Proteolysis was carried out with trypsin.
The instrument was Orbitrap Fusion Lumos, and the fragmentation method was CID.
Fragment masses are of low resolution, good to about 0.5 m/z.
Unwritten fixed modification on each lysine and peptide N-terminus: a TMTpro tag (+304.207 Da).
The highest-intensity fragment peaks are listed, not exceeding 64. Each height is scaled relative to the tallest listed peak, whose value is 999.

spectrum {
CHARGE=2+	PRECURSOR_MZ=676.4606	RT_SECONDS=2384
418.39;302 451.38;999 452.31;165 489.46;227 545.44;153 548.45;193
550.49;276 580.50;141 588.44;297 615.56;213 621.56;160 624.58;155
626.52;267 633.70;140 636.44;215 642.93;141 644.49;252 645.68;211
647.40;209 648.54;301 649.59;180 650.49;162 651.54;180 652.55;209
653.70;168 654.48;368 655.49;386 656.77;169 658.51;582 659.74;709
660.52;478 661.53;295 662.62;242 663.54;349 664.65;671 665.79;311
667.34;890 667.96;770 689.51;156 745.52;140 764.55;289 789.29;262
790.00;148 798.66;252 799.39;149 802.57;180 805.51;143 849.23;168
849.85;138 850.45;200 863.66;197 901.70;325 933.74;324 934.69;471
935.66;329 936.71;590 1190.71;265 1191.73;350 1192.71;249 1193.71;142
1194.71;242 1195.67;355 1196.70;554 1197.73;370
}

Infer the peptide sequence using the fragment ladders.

Precursor neutral mass is 1350.907 Da (m/z 676.4606, charge state 2+).

y ladder (C-terminus first), start = water + proton (19.018):
y1 451.38: +432.36 = K(+304.21)
y2 550.49: +99.11 = V
y3 663.54: +113.05 = L/I
y4 764.55: +101.01 = T
y5 863.66: +99.11 = V
y6 934.69: +71.03 = A
Between the last y ion and the whole peptide (MH+): 417.22 = L/I with the terminal +304.21

b-ion series, N-terminus onward, starting at 1.007 (a proton):
b1 418.39: +417.38 = L/I with the terminal +304.21
b2 489.46: +71.07 = A
b3 588.44: +98.98 = V
b4 689.51: +101.07 = T
b5 802.57: +113.06 = L/I
b6 901.70: +99.13 = V
What remains between the final b ion and the whole peptide (MH+, less water)? 432.20 = K(+304.21)

Assigned peptide LAVTLVK, theoretical mass 1350.910 Da. These steps cannot tell L from I.

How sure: 95%
Peak assignments: 451.38: y1, 550.49: y2, 663.54: y3, 764.55: y4, 863.66: y5, 934.69: y6, 418.39: b1, 489.46: b2, 588.44: b3, 689.51: b4, 802.57: b5, 901.70: b6, 667.34: precursor-18^2, 452.31: y1 13C, 935.66: y6 13C